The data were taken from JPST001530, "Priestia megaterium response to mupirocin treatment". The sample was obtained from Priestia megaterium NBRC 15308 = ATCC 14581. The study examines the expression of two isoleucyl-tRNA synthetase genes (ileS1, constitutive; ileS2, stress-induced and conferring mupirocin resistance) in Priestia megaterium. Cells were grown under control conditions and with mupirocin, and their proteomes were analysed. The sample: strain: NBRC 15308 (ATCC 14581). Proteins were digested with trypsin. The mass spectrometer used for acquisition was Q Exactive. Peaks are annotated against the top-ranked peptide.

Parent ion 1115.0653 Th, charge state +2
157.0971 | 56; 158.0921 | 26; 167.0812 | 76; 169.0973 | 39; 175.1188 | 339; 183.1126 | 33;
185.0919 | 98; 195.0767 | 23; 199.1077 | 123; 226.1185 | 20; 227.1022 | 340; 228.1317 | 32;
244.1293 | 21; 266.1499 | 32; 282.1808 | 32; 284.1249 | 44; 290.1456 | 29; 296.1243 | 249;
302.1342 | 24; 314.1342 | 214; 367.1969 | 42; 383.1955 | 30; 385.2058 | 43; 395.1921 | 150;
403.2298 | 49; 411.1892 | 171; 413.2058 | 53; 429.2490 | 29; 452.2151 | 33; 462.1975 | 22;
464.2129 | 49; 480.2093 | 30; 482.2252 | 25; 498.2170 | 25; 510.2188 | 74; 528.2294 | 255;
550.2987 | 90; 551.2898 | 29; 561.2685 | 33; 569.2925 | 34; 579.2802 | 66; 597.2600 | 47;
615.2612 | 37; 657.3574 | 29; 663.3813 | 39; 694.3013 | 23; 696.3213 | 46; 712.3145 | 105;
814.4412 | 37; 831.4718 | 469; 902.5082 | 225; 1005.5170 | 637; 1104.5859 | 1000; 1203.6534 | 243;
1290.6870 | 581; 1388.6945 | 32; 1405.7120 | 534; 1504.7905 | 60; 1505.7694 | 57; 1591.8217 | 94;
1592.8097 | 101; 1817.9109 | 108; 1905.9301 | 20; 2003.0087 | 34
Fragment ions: 157.0971 = int PS-CO, 158.0921 = y1-NH3, 167.0812 = int PS-H2O, 169.0973 = int AP, 175.1188 = y1, 185.0919 = int PS, 199.1077 = int PE-CO, 227.1022 = int PE, 228.1317 = b3, 282.1808 = int PAL, 284.1249 = int SVD-H2O, 290.1456 = y2, 296.1243 = int SPE-H2O, 302.1342 = int SVD, 314.1342 = int SPE, 403.2298 = y3, 411.1892 = int PSPE, 413.2058 = int PESV, 429.2490 = int PALF, 498.2170 = int PSPES, 528.2294 = int PESVD, 550.2987 = y4, 615.2612 = int PESVDS, 657.3574 = int PALFLD, 663.3813 = y5, 814.4412 = y7-NH3, 831.4718 = y7, 902.5082 = y8, 1005.5170 = y9, 1104.5859 = y10, 1203.6534 = y11, 1290.6870 = y12, 1388.6945 = y13-NH3, 1405.7120 = y13, 1504.7905 = y14, 1591.8217 = y15, 1817.9109 = y17
Possible peptides:
#1 GAVPSPESVDSVVCAPALFLDR (prob. 0.99)
Modifications: none; Molecular formula: C98H157N25O32S; Precursor error: +0.6 ppm; Explained intensity: 84%; Cleavages seen: 16 of 21; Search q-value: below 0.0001; Protein: Triosephosphate isomerase (tpiA, A0A0B6AIL8); Position in protein: 28-49; Observed mass: 2228.116 Da